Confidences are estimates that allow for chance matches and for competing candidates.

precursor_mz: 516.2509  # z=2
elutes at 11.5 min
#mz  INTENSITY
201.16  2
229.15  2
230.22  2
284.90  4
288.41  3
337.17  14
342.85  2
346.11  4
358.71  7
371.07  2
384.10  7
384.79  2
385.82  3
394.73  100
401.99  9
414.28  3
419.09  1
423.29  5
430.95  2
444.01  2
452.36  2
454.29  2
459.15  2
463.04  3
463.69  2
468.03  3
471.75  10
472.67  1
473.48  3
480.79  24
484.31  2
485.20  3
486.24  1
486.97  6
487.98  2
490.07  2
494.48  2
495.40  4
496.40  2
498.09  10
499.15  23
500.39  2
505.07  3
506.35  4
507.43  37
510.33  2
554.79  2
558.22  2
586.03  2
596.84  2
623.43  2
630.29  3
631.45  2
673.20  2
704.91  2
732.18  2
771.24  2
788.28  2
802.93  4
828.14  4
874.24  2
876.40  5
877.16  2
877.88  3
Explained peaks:
401.99,b(2)
558.22,b(3)
673.20,b(4)
337.17,b(4)^2+
394.73,b(5)^2+
471.75,b(7)^2+
384.10,b(2)-H2O
828.14,b(6)-NH3
507.43,precursor-H2O^2+
Suggested sequence: [TMT6plex]-GDRDDGPA - fairly confident, 95%
Modified residues: a TMT 6/10/11-plex tag on the N-terminus; Elemental formula: C38[13C]4H67N12[15N]O17; Calculated monoisotopic mass: 1030.4882 Da; Precursor error: -1.0 ppm; Intensity explained: 50%; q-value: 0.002; Protein match: Plastin-1 (Pls1, Q3V0K9); Location: 312-319; Observed mass: 1030.487 Da; Order not fixed by the main ion series: G1-D2, G6-P7

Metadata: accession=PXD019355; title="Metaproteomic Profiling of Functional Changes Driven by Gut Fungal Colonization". The sample is from Mus musculus. Conditions of this sample: material: jejunal tissue. Digestion protease: trypsin. Spectra were acquired by CID fragmentation; the instrument was Orbitrap Fusion Lumos. The fragment scans are low resolution (about ±0.5 m/z).